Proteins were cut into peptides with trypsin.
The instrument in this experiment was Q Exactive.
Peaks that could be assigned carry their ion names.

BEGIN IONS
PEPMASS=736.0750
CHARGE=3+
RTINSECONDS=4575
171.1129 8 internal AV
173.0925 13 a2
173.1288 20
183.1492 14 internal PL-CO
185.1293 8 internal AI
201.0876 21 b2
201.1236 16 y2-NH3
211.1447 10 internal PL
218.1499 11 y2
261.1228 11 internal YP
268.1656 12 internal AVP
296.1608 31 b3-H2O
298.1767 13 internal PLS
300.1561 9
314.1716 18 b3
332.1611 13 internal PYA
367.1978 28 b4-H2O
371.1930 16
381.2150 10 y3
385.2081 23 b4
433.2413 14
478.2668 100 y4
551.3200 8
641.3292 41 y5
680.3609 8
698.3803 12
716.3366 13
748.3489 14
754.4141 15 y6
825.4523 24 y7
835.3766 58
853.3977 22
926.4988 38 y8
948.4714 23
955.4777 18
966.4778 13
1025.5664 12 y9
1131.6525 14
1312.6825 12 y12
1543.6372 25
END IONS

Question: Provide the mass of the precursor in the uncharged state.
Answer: In daltons, 2205.203, from (m/z − 1.00728) × 3.

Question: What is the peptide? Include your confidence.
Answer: EAIAVPLSLGTEVTALYPYAK - very high, 99%

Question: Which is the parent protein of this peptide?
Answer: Cyclodeaminase/cyclohydrolase family protein (FUT82_13480, A0AAE6IVW3, Treponema phagedenis), residues 113 to 133.

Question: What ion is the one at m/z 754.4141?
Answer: m/z 754.4141 corresponds to y6, i.e. the last 6 residues (LYPYAK), charge 1+.

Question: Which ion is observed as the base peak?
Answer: Peak at m/z 478.2668, assigned y4: the last 4 residues (PYAK), charge 1+.